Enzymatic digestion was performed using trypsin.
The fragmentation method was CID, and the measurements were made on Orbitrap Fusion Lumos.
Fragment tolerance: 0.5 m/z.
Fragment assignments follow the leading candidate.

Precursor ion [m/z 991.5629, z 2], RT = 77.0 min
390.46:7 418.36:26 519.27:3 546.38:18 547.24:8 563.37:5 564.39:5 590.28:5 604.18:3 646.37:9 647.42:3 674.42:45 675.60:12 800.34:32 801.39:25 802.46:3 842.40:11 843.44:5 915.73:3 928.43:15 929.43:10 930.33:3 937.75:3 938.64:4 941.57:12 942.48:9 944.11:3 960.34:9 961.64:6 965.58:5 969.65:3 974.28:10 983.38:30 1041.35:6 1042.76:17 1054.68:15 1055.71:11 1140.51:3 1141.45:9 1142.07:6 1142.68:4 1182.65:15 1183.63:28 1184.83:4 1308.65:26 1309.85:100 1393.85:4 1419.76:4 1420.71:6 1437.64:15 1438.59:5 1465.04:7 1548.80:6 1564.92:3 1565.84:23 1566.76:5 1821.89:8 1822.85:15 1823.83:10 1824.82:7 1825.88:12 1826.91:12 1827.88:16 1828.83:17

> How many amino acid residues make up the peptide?
It has 15 residues.

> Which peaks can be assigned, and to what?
{"y4": 519.27, "y5 +A": 590.28, "y7 +PL": 800.34, "y8 +Q": 928.43, "y10 +VL": 1140.51, "y12 +PA": 1308.65, "y14 +QQ": 1564.92, "b1 +(+304.21)-L": 418.36, "b2 +Q": 546.38, "b3 +Q": 674.42, "b5 +PA": 842.40, "b6 +V": 941.57, "b7 +L": 1054.68, "b8 +Q": 1182.65, "y13-NH3": 1419.76, "a3": 646.37, "precursor-NH3++": 983.38, "b2 M+1": 547.24, "b3 M+1": 675.60, "b5 M+1": 843.44, "y8 M+1": 929.43, "b6 M+1": 942.48, "b7 M+1": 1055.71}

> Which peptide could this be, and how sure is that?
- (+304.21)-LQQPAVLQPLASC(+57.02)PR [near certain]

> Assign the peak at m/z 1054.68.
The ion b7 gives the peak at m/z 1054.68; it corresponds to the first 7 residues (LQQPAVL), charge 1+.